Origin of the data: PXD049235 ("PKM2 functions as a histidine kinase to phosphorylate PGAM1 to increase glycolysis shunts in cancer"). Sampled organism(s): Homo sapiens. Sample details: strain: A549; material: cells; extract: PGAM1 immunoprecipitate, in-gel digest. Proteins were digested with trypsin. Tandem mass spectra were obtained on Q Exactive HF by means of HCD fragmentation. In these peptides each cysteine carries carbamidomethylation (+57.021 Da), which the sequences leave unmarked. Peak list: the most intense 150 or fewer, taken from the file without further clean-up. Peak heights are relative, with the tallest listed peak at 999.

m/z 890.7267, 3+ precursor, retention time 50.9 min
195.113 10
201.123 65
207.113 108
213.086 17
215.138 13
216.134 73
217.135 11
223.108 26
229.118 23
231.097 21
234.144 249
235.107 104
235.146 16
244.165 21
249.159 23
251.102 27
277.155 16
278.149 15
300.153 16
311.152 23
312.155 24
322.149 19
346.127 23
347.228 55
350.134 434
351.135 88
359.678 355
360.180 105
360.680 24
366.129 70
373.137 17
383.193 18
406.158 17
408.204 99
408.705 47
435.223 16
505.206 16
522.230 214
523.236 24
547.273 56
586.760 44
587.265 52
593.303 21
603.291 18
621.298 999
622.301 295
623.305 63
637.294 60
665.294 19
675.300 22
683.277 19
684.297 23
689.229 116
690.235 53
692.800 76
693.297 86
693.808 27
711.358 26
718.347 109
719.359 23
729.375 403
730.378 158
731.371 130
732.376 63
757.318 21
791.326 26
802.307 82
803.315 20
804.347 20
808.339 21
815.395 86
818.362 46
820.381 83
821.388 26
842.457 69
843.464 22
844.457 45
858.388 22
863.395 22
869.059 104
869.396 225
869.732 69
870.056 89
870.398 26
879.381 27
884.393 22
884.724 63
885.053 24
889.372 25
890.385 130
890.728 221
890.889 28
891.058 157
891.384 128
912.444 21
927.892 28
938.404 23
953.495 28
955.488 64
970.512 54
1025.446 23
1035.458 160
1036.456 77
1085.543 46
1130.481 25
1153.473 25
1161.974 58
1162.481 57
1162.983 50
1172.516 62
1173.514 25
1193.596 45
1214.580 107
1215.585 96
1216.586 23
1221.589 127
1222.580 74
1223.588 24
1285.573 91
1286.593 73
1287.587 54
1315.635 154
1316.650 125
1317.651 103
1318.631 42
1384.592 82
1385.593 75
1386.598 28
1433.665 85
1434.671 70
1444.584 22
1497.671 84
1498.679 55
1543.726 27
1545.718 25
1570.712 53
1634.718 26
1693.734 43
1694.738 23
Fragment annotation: {"234.144": "y2 +SK", "347.228": "y3 +I", "791.326": "y6 +Y(ph)SN", "938.404": "y7 +F", "1035.458": "y8 +P", "1172.516": "y9 +H", "586.760": "y9++", "1384.592": "y11 +PD", "692.800": "y11++", "757.318": "y12++ +E", "927.892": "y15++ +PPM(ox)", "522.230": "b4", "621.298": "b5 +V", "311.152": "b5++", "718.347": "b6 +P", "359.678": "b6++", "815.395": "b7 +P", "408.204": "b7++", "912.444": "b8 +P", "1285.573": "b11 +PM(ox)E", "1497.671": "b13 +PD", "1634.718": "b14 +H", "1161.974": "b19++", "216.134": "y2-H2O", "684.297": "y11-NH3++", "505.206": "b4-NH3", "603.291": "b5-H2O", "1221.589": "b11-CH4SO", "1318.631": "b12-CH4SO", "1433.665": "b13-CH4SO", "1153.473": "b19-NH3++", "593.303": "a5", "869.059": "p-CH4SO+++", "884.393": "p-H2O+++", "884.724": "p-NH3+++", "195.113": "int PP", "201.123": "int IS", "213.086": "int PD", "223.108": "int SY-CO", "251.102": "int SY", "312.155": "int DVP", "366.129": "int SYD", "665.294": "int PPPPM(ox)E", "689.229": "int PFY(ph)SN", "217.135": "y2-H2O isotope", "235.146": "y2 isotope", "360.180": "b6++ isotope", "360.680": "b6++ 2nd isotope", "408.705": "b7++ isotope", "523.236": "b4 isotope", "587.265": "y9++ isotope", "622.301": "b5 isotope", "623.305": "b5 2nd isotope", "690.235": "int PFY(ph)SN isotope", "693.297": "y11++ isotope", "869.396": "p-CH4SO+++ isotope", "869.732": "p-CH4SO+++ 2nd isotope", "885.053": "p-NH3+++ isotope", "1036.456": "y8 isotope", "1162.481": "b19++ isotope", "1162.983": "b19++ 2nd isotope", "1173.514": "y9 isotope", "1385.593": "y11 isotope", "1386.598": "y11 2nd isotope", "1434.671": "b13-CH4SO isotope", "1498.679": "b13 isotope"}
Peptide call: RSYDVPPPPM(ox)EPDHPFY(ph)SNISK picked at isotope +1 (highly likely)
Mods: oxidation on M10 and phosphorylation on Y17; Molecular formula: C117H170N29O39PS; Theoretical neutral mass: 2668.1669 Da; Share of listed intensity explained: 55%; Backbone bonds with an ion: 13 of 21; Measured neutral mass: 2669.158 Da (M+1 peak); Order not fixed by the main ion series: R1-D4, P9-M10, P12-D13, Y17-N19, S21-K22